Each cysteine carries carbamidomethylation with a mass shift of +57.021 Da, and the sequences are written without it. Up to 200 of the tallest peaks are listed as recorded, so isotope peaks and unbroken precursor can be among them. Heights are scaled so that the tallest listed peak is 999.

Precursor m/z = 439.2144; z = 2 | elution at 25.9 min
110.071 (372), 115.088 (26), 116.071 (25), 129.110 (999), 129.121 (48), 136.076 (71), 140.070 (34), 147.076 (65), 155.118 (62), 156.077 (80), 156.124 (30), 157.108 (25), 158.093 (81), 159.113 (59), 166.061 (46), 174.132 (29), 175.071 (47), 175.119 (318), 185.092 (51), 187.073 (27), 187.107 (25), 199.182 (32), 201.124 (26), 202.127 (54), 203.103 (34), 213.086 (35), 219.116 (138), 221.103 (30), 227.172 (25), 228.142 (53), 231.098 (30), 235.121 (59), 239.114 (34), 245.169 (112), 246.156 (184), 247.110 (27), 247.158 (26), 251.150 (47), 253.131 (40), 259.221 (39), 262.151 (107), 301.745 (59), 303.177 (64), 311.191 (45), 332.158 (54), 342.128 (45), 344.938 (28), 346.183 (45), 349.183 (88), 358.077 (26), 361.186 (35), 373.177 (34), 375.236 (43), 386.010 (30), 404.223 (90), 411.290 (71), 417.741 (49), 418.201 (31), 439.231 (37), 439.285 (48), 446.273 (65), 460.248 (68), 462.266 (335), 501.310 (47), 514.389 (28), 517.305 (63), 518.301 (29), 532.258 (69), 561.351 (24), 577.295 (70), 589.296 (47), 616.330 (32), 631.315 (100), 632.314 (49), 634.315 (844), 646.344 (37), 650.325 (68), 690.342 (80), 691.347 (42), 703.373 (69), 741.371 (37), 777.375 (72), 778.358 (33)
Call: VM[+15.9949]VNQDR [probable]
Modifications: oxidation on M2 | Theoretical neutral mass: 876.4124 Da | Precursor mass error: +2.2 ppm | Share of listed intensity explained: 13% | Cleavages seen: 5 of 6 | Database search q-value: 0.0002 | From protein: Kinesin-like protein KIF21A (KIF21A, Q7Z4S6) | Residues: 375-381 | Stretches of unproven order: Q5-D6
Peak identities:
157.108: y1-H2O
158.093: y1-NH3
175.119: y1
219.116: a2
247.110: b2
346.183: b3
418.201: y3
532.258: y4
631.315: y5
632.314: y5 iso1
778.358: y6

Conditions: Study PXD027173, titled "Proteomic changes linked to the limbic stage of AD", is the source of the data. The sample analysed here came from Homo sapiens. Experimental condition: material: brain tissue, entorhinal cortex; clinical group: Alzheimer's disease (Braak stage III-IV); extract: NAS-d3 chemical acetylation, unenriched peptides (global proteome and acetylome). The proteins underwent trypsin digestion. Fragmentation was carried out by HCD, with Q Exactive HF as the instrument.